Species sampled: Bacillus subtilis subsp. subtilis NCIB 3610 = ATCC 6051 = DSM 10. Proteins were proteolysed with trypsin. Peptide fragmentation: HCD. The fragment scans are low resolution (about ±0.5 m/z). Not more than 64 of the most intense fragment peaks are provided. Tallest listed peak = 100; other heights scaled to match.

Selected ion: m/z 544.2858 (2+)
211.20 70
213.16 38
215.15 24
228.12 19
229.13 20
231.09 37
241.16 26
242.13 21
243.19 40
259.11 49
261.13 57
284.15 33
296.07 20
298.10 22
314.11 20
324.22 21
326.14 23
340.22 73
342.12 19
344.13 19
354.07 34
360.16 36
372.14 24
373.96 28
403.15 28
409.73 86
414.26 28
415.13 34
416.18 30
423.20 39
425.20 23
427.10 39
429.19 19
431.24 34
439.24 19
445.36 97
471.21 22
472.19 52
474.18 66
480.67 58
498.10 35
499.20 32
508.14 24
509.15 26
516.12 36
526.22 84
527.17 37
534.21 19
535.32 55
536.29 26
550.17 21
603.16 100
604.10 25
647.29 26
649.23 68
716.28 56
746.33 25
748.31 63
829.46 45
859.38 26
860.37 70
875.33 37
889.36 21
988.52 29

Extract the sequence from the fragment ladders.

The precursor ion at m/z 544.2858 carries charge 2+, so its neutral mass is 1086.557 Da.

The y ladder begins at 19.018 (water plus a proton) and is read from the C-terminus:
y? 403.15: +384.13 = a gap, not read here
y? 474.18: +71.03 = A
y? 603.16: +128.98 = E
y? 716.28: +113.12 = L/I
y? 829.46: +113.18 = L/I
Mass difference, last y ion to MH+: 258.10 = tentatively E + E

With a proton (1.007) as the starting point, the b ladder from the N-terminus reads:
b2 259.11: +258.10 = tentatively E + E
b3 372.14: +113.03 = L/I

Partial sequence: (258.10 Da)LLEA(384.13 Da). Leu and Ile weigh the same, so both are written L.

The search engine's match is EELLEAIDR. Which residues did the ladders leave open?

Gap 258.10 -> EE (258.085)
Gap 384.13 -> IDR (384.212)
Peptide mass: 1086.556 Da (calculated).

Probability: 0.98
Annotated peaks:
- a2, 231.09
- b2-H2O, 241.16
- b2, 259.11
- a3, 344.13
- b3-H2O, 354.07
- b3, 372.14
- y3, 403.15
- y7 2+, 415.13
- y4, 474.18
- precursor-H2O 2+, 535.32
- y5, 603.16
- y5 13C, 604.10
- y6, 716.28
- y7, 829.46